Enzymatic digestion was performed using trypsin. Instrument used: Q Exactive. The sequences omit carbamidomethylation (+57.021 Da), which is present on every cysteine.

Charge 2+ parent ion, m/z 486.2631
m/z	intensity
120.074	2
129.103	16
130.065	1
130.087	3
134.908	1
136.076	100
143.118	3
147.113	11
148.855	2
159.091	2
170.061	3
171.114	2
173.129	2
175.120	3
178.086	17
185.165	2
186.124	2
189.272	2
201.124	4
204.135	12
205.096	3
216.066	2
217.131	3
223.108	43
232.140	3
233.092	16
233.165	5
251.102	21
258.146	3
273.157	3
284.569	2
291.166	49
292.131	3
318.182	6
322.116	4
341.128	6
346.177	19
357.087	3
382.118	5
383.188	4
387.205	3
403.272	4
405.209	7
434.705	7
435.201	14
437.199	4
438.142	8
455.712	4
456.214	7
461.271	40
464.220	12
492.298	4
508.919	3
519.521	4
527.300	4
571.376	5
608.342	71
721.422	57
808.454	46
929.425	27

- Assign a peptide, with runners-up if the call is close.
  YSLFGISGK
Certainty: high, 99%
Runners-up: nothing close

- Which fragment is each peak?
  y1-H2O: 129.103
y1-NH3: 130.087
imm. Y: 136.076
int. GI-CO: 143.118
y1: 147.113
int. GI: 171.114
int. SL-CO: 173.129
y2-H2O: 186.124
int. SL: 201.124
y2: 204.135
int. FG: 205.096
a2: 223.108
b2-H2O: 233.092
b2: 251.102
int. GIS: 258.146
y3-H2O: 273.157
y3: 291.166
int. LFG: 318.182
b3-H2O: 346.177
y5: 461.271
y6: 608.342
y7: 721.422
y8: 808.454

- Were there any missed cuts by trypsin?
  No, none.

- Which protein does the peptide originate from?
  DnaJ protein, putative (PF3D7_0523400, Q8I3N0), residues 382 to 390.